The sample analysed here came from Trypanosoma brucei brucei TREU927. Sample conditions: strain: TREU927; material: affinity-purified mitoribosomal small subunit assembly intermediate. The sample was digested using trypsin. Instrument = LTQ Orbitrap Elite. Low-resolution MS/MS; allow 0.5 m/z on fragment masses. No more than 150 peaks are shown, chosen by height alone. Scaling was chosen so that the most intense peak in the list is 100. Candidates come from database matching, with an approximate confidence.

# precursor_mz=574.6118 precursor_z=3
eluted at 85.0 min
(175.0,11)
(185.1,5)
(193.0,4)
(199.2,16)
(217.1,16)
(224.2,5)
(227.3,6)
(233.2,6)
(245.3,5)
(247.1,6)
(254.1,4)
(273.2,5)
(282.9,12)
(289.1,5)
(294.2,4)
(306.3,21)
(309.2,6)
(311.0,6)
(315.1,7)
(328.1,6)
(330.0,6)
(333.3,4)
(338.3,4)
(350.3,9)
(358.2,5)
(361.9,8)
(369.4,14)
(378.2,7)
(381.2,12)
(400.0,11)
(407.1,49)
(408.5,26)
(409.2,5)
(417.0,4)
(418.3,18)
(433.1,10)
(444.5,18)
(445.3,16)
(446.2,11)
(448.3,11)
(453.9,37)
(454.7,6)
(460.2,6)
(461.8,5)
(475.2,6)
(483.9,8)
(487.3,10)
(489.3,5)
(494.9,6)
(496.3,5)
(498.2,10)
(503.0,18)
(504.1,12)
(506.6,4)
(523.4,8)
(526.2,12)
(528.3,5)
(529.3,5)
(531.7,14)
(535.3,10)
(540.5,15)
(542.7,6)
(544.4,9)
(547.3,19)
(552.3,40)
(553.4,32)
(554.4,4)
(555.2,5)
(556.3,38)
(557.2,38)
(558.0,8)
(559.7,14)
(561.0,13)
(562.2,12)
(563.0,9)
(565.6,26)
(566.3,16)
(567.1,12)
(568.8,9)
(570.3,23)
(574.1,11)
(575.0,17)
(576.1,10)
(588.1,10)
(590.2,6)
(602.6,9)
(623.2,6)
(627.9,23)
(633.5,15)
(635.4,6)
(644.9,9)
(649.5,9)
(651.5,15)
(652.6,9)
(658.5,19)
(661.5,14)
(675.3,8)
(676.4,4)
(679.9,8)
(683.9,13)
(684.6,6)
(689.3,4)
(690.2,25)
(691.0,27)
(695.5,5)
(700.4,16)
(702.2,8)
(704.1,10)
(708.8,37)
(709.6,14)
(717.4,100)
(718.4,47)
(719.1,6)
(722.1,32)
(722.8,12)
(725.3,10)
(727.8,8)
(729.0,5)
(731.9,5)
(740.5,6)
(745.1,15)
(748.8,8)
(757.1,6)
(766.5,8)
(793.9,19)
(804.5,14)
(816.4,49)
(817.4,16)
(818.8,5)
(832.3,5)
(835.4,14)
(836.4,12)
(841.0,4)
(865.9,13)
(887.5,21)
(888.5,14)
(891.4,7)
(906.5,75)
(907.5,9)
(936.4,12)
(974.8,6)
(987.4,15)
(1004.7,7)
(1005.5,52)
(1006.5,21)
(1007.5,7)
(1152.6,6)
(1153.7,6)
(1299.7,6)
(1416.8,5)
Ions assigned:
* 175.0 = y1
* 217.1 = b2
* 306.3 = y2
* 407.1 = y3
* 418.3 = b8++
* 444.5 = y7++
* 453.9 = b9++
* 552.3 = y4-H2O
* 568.8 = precursor-H2O+++
* 570.3 = y4
* 649.5 = b12-H2O++
* 658.5 = b12++
* 708.8 = b13++
* 717.4 = y5
* 718.4 = y5 isotope
* 816.4 = y6
* 817.4 = y6 isotope
* 835.4 = b8
* 887.5 = y7
* 888.5 = y7 isotope
* 906.5 = b9
* 907.5 = b9 isotope
* 1005.5 = b10
* 1006.5 = b10 isotope
* 1152.6 = b11
* 1416.8 = b13
Candidate peptides:
1) TDSFAEALAVFYTMR | 0.99
Modifications: none; Molecular formula: C78H116N18O24S; Precursor mass error: +0.3 ppm; Backbone bonds with an ion: 8 of 14; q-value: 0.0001; Source protein: Uncharacterized protein (Tb11.01.3300, Q383D1); Residues: 164-178; Organism: Trypanosoma brucei; Neutral mass: 1720.814 Da; Stretches of unproven order: T1-D2, S3-L8